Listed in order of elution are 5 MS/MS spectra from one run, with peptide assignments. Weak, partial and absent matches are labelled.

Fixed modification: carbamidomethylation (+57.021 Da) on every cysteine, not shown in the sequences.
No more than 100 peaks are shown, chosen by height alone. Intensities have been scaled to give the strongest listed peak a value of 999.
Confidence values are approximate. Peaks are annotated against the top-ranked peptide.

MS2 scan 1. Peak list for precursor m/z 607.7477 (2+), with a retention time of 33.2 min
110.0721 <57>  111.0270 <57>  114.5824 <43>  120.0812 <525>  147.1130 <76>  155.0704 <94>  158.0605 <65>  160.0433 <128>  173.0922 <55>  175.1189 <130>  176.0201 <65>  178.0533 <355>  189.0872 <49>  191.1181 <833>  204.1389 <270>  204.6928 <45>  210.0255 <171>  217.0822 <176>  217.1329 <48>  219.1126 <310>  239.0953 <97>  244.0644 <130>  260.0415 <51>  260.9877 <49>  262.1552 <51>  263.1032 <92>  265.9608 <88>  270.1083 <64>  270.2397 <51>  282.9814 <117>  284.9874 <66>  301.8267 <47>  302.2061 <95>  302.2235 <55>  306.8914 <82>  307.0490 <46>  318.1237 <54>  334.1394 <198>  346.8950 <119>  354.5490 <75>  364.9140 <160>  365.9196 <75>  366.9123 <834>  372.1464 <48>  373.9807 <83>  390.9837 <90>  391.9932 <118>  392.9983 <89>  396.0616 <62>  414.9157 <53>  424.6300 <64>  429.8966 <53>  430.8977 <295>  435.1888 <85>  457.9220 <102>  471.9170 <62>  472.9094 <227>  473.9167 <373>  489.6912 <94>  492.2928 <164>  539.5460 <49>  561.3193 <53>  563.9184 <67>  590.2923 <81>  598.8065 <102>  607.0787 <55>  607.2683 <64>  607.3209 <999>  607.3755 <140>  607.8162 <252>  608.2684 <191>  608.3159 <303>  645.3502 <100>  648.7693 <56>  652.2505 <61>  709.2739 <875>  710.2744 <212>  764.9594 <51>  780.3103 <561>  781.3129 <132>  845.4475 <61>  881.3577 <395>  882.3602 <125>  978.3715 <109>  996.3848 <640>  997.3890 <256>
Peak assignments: 709.2739 = y(6); 191.1181 = a(2); 996.3848 = y(9); 780.3103 = y(7); 120.0812 = F immonium; 881.3577 = y(8); 219.1126 = b(2); 997.3890 = y(9) iso1; 710.2744 = y(6) iso1; 334.1394 = b(3); 217.0822 = int. DT; 781.3129 = y(7) iso1; 175.1189 = y(1); 882.3602 = y(8) iso1; 978.3715 = y(9)-H2O; 489.6912 = y(9)-H2O^2; 263.1032 = int. FD; 435.1888 = b(4); 652.2505 = y(5); 173.0922 = int. TA; 318.1237 = y(2)-NH3; 189.0872 = int. DT-CO
Interpretation: AFDTAGN[Ammonia-loss]GYCR
Est. probability: 0.70
Other contenders: none of these (prob. 0.30)

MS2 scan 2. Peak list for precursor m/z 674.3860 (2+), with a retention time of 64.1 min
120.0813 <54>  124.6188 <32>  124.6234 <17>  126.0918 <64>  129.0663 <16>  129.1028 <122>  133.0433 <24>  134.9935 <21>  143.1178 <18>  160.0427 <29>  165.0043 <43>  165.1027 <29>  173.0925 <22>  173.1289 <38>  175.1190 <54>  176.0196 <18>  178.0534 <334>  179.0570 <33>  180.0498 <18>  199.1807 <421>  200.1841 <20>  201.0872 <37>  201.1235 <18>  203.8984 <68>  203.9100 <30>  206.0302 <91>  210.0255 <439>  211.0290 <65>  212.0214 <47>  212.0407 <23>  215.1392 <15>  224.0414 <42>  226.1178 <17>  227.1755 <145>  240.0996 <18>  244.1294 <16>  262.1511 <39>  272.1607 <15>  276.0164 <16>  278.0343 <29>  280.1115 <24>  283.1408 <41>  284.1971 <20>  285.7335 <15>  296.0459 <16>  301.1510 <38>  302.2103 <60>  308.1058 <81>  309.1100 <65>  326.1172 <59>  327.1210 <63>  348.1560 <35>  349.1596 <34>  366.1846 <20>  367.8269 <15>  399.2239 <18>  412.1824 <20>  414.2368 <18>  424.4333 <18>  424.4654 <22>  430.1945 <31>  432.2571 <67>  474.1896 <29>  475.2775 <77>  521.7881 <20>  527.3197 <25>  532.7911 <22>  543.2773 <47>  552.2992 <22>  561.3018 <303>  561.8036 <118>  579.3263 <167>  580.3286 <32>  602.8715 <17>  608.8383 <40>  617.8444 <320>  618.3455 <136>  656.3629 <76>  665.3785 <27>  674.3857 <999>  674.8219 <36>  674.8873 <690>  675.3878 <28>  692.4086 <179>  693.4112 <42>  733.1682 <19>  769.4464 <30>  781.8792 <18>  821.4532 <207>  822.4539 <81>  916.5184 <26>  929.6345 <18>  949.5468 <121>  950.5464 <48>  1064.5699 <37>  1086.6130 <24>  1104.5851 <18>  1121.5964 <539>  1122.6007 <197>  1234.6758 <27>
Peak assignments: 674.3857 = prec^2; 674.8873 = prec^2 iso1; 1121.5964 = y(10); 199.1807 = a(2); 617.8444 = y(11)^2; 561.3018 = y(10)^2; 821.4532 = y(7); 1122.6007 = y(10) iso1; 692.4086 = y(6); 579.3263 = y(5); 227.1755 = b(2); 618.3455 = y(11)^2 iso1; 949.5468 = y(8); 561.8036 = y(10)^2 iso1; 822.4539 = y(7) iso1; 475.2775 = y(8)^2; 656.3629 = b(6); 432.2571 = y(4); 120.0813 = F immonium; 175.1190 = y(1); 950.5464 = y(8) iso1; 693.4112 = y(6) iso1; 608.8383 = y(11)-H2O^2; 262.1511 = y(2); 301.1510 = int. GDK; 173.1289 = int. IS-CO; 1064.5699 = y(9); 580.3286 = y(5) iso1; 430.1945 = int. GDKE; 769.4464 = b(7); 675.3878 = prec^2 iso2; 665.3785 = prec-H2O^2; 1234.6758 = y(11); 916.5184 = b(8); 527.3197 = b(5); 1086.6130 = b(10); 552.2992 = y(10)-H2O^2; 532.7911 = y(9)^2; 284.1971 = b(3); 200.1841 = a(2) iso1; 399.2239 = b(4); 201.1235 = int. IS; 414.2368 = int. IGDK; 244.1294 = int. DK
Interpretation: IIGDKEIFGISR
Est. probability: 0.99
Precursor mass error: +1.2 ppm
Organism: Escherichia coli

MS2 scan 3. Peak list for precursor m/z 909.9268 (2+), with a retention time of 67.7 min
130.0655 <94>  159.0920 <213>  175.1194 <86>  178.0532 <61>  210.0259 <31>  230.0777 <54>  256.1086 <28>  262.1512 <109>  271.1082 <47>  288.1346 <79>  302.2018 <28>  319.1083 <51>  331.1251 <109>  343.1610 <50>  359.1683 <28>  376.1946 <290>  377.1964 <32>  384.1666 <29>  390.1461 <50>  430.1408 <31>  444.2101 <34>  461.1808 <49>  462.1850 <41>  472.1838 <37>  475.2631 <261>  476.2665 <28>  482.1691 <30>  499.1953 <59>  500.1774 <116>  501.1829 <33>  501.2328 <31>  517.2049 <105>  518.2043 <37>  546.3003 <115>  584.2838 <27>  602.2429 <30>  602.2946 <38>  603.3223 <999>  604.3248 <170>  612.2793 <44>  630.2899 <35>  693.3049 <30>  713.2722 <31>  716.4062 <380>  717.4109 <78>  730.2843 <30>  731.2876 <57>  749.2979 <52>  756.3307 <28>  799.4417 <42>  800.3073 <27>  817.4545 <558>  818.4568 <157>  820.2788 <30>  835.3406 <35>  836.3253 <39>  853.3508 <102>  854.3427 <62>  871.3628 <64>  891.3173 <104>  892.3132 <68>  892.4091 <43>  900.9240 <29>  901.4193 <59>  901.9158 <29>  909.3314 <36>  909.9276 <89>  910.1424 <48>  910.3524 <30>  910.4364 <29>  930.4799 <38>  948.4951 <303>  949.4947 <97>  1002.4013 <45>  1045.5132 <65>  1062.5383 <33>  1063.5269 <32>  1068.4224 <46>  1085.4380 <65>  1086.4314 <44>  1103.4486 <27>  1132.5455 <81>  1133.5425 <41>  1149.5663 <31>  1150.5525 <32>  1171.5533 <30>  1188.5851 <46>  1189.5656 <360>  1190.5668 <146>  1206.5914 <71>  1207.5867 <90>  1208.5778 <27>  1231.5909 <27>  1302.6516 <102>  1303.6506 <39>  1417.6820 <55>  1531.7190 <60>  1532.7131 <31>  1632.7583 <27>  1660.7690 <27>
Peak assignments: nothing assigned
Interpretation: no reliable match

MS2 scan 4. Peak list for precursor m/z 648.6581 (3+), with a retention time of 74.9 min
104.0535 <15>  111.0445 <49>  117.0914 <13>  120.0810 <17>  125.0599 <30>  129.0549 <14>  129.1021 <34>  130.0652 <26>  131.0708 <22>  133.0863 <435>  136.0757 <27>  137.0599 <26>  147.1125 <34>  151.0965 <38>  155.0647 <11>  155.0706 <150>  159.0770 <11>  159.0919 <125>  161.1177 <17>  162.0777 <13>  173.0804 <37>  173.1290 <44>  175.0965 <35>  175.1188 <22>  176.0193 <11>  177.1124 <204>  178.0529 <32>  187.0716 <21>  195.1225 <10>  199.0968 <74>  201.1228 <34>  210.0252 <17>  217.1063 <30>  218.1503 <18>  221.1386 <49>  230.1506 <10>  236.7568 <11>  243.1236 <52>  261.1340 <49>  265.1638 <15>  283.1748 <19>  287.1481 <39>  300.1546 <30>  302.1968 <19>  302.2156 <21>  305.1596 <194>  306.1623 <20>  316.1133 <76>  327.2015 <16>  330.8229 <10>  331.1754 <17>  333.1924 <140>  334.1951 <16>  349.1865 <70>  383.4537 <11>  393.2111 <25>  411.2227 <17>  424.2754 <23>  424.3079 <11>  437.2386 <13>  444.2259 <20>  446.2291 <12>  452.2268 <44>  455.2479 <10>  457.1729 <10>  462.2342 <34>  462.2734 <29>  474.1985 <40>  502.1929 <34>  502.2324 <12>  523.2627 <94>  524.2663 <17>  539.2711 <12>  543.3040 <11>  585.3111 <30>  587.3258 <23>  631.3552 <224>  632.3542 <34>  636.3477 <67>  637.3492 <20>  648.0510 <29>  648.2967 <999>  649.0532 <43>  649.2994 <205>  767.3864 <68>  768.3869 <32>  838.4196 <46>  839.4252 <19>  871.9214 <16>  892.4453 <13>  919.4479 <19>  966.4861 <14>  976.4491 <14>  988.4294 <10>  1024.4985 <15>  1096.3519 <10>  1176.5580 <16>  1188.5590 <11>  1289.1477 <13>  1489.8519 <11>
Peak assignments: 159.0919 = W immonium; 523.2627 = y(4); 767.3864 = y(6); 636.3477 = y(5); 838.4196 = y(7); 452.2268 = y(3); 173.1290 = a(2); 201.1228 = b(2); 768.3869 = y(6) iso1; 136.0757 = Y immonium; 175.1188 = y(1); 637.3492 = y(5) iso1; 839.4252 = y(7) iso1; 919.4479 = b(8); 524.2663 = y(4) iso1; 871.9214 = y(14)^2; 1176.5580 = b(10); 1024.4985 = y(8); 104.0535 = M immonium
Interpretation: LSPTKNDYWAMLAYNR picked at isotope +1
Est. probability: 0.95
Organism: Homo sapiens

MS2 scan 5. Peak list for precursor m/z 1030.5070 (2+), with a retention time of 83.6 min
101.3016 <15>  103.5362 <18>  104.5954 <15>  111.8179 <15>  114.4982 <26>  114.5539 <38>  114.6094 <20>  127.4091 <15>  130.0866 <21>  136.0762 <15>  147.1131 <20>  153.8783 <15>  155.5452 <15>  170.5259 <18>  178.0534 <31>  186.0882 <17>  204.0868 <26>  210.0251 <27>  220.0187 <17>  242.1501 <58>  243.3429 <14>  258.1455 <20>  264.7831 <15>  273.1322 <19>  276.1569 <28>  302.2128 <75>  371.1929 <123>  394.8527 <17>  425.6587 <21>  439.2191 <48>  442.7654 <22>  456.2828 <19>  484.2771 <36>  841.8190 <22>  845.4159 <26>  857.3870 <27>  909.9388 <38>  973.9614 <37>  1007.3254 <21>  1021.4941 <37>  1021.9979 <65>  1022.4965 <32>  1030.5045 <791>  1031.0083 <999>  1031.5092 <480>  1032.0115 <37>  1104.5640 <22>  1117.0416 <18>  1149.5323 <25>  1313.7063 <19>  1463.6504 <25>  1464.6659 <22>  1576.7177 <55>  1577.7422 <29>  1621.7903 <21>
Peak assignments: 1031.0083 = prec^2 iso1; 1030.5045 = prec^2; 1031.5092 = prec^2 iso2; 371.1929 = b(3); 1021.9979 = prec-NH3^2; 242.1501 = b(2); 1576.7177 = y(13); 439.2191 = y(3); 909.9388 = y(15)^2; 1021.4941 = prec-H2O^2; 1032.0115 = prec^2 iso3; 973.9614 = y(16)^2; 484.2771 = b(4); 1022.4965 = prec-NH3^2 iso1; 276.1569 = y(2); 857.3870 = y(7); 845.4159 = y(14)^2; 1463.6504 = y(12); 1464.6659 = y(12) iso1; 1104.5640 = b(9); 130.0866 = y(1)-NH3; 1621.7903 = b(14); 147.1131 = y(1); 258.1455 = y(2)-H2O; 456.2828 = a(4); 136.0762 = Y immonium
Interpretation: IQEIIEQLDVTTSEYEK plus a sodium ion in place of a proton (+21.982 Da), site not determined
Est. probability: 0.90
Organism: Homo sapiens

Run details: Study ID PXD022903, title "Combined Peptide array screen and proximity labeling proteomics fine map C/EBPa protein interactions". The sample is from Homo sapiens. Sample conditions: strain: NB4; material: cells; genotype: BirA* ligase only (control); extract: neutravidin pulldown of biotinylated proteins; method: BioID, label-free DDA, Q Exactive HF-X. Peptides were generated by digestion with trypsin. Fragmentation: HCD.